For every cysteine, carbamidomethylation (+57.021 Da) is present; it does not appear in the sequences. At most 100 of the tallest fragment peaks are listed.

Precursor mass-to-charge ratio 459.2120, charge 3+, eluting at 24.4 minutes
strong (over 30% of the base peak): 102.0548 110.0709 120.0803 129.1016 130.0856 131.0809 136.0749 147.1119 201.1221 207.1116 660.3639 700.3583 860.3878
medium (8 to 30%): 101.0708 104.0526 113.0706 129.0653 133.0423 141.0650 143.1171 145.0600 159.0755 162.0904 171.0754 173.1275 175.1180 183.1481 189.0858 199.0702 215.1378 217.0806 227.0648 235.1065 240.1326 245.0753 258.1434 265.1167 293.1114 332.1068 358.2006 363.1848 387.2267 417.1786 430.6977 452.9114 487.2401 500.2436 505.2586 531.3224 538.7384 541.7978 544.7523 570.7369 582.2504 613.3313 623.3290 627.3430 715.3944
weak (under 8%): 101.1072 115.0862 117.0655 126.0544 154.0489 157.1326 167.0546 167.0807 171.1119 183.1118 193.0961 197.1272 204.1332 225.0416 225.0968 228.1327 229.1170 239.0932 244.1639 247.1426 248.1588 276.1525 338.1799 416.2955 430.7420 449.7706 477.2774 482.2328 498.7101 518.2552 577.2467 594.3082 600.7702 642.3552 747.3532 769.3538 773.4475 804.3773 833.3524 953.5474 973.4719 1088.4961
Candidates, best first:
* ASEDLCSLHSEK, 0.99
Mods: only the fixed ones; Formula: C55H90N16O23S; Calculated monoisotopic mass: 1374.6085 Da; Bonds covered: 10 of 11; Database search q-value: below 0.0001; Neutral mass: 1374.614 Da; Stretches of unproven order: A1-S2
Ions assigned: 101.1072 (immonium K) | 102.0548 (immonium E) | 110.0709 (immonium H) | 129.1016 (y1-H2O+) | 130.0856 (y1-NH3+) | 131.0809 (a2+) | 133.0423 (immonium C(cam)) | 141.0650 (b2-H2O+) | 147.1119 (y1+) | 159.0755 (b2+) | 258.1434 (y2-H2O+) | 276.1525 (y2+) | 332.1068 (internal SED) | 338.1799 (internal SLH) | 363.1848 (y3+) | 430.6977 (y7++) | 482.2328 (y4-H2O+) | 487.2401 (y8++) | 500.2436 (y4+) | 544.7523 (y9++) | 613.3313 (y5+) | 700.3583 (y6+) | 860.3878 (y7+) | 973.4719 (y8+) | 1088.4961 (y9+)

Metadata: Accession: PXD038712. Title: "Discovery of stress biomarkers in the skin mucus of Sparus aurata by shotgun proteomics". Sample organism: Sparus aurata. Cleavage enzyme: trypsin. Instrument = Q Exactive.